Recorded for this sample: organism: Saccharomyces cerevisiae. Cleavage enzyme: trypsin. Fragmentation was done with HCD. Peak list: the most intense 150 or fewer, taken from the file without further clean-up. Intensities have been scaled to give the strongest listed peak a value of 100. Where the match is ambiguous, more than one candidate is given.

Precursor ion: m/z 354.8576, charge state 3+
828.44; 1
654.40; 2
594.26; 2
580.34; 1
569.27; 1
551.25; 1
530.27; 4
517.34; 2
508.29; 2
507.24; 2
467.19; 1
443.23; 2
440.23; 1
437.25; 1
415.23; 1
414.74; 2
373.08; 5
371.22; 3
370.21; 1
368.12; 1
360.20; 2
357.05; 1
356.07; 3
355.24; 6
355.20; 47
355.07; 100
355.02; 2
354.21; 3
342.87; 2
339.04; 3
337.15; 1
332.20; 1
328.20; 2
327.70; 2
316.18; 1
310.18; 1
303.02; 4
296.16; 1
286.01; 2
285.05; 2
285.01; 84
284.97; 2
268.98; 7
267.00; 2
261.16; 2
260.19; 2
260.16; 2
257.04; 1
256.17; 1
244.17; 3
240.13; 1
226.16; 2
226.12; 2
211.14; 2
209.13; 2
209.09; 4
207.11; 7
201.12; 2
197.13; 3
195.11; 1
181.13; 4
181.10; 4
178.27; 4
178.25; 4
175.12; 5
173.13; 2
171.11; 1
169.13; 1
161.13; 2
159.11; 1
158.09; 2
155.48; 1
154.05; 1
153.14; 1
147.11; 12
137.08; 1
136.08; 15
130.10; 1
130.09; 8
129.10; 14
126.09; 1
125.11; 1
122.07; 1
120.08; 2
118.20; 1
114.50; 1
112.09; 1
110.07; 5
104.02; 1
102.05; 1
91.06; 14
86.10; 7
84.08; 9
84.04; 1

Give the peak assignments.
147.11 y1; 260.19 y2; 517.34 y4; 654.40 y5; 327.70 y5^2; 371.22 y6^2; 414.74 y7^2; 129.10 y1-H2O; 130.09 y1-NH3; 207.11 a2; 440.23 SSHK internal; 508.29 HKEL internal; 84.04 imm(E-H2O); 84.08 imm(K-NH3); 86.10 imm(L/I); 102.05 imm(E); 110.07 imm(H); 136.08 imm(Y); 130.10 y1-H2O 13C; 137.08 imm(Y) 13C; 328.20 y5^2 13C

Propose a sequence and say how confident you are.
AYSSHKELK
Assignment confidence: confident, 99%

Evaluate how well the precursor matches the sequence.
The theoretical value, m/z 354.8575, yields a relative error of +0.4 ppm.

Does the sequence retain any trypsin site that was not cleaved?
1, located after K6.